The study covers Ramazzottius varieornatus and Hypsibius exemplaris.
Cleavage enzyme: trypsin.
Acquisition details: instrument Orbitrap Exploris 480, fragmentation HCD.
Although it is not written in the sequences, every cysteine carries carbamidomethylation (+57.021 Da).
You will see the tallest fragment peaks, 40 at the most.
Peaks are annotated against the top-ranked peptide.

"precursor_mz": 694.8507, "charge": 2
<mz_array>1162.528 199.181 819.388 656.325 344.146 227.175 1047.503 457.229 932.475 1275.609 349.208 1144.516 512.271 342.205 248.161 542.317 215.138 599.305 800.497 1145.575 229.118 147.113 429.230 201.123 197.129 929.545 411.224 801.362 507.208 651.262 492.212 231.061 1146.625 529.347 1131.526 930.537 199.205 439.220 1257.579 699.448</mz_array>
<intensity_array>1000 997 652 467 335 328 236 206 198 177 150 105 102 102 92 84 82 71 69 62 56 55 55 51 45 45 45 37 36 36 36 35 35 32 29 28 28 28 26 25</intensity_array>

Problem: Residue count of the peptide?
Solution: 12 residues in total.

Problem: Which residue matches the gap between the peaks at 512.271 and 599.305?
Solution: The distance between the peaks is 87.034, which fits the residue mass of serine (S), 87.032.

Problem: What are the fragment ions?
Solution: 147.113: y1 | 248.161: y2 | 349.208: y3 | 512.271: y4 | 599.305: y5 | 656.325: y6 | 819.388: y7 | 932.475: y8 | 1047.503: y9 | 1162.528: y10 | 1275.609: y11 | 227.175: b2 | 342.205: b3 | 457.229: b4 | 1144.516: y10-H2O | 439.220: b4-H2O | 199.181: a2 | 201.123: internal LD-CO | 229.118: internal LD | 231.061: internal DD | 344.146: internal LDD | 507.208: internal DDLY

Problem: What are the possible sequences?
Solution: LLDDLYGSYTTK [99%]